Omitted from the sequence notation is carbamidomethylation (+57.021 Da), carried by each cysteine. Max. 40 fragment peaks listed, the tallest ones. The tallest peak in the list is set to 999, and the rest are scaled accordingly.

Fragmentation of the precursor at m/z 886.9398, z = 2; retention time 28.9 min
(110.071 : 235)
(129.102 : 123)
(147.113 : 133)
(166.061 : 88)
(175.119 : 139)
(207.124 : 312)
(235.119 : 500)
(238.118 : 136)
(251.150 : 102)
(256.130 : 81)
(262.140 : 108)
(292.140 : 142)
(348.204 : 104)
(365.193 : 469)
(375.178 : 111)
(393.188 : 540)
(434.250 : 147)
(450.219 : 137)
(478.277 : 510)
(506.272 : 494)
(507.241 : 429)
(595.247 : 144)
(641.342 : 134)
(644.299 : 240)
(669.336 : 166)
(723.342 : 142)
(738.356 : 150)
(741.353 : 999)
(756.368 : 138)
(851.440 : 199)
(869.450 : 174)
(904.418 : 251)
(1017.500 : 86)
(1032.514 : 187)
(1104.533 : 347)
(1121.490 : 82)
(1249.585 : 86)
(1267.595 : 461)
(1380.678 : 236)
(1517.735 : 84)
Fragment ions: 147.113 -> y1 | 262.140 -> y2 | 450.219 -> y4 | 507.241 -> y5 | 644.299 -> y6 | 741.353 -> y7 | 904.418 -> y8 | 1017.500 -> y9 | 1104.533 -> y10 | 1267.595 -> y11 | 1380.678 -> y12 | 1517.735 -> y13 | 256.130 -> b3 | 393.188 -> b4 | 506.272 -> b5 | 669.336 -> b6 | 756.368 -> b7 | 869.450 -> b8 | 1032.514 -> b9 | 129.102 -> y1-H2O | 723.342 -> y7-H2O | 1249.585 -> y11-H2O | 238.118 -> b3-H2O | 375.178 -> b4-H2O | 738.356 -> b7-H2O | 851.440 -> b8-H2O | 365.193 -> a4 | 478.277 -> a5 | 641.342 -> a6 | 207.124 -> int PH-CO | 235.119 -> int PH | 251.150 -> int HL | 292.140 -> int GPH | 348.204 -> int PHL | 595.247 -> int PHGSTD | 110.071 -> Imm-H
Rank 1: TGPHLYSIYPHGSTDK (confidence 0.99)
Elemental formula: C80H117N21O25 | Precursor mass error: +6.8 ppm | Bonds covered: 12 of 15 | Protein match: Proteasome subunit beta type-7 (PSMB7, Q99436) | Taxon: Homo sapiens | Precursor neutral mass: 1771.865 Da | Order taken from the database: T1-P3, S13-T14

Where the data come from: The sample under study is from Homo sapiens. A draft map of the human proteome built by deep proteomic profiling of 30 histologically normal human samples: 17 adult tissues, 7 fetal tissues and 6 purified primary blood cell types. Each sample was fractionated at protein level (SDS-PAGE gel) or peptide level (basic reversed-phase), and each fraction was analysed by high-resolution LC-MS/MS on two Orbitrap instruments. The sample: clinical group: histologically normal; time: adult; material: lung; extract: basic reversed-phase peptide fractionation; method: basic reversed-phase fractionation, LTQ Orbitrap Velos; fraction: 22. The peptide ions were fragmented by HCD.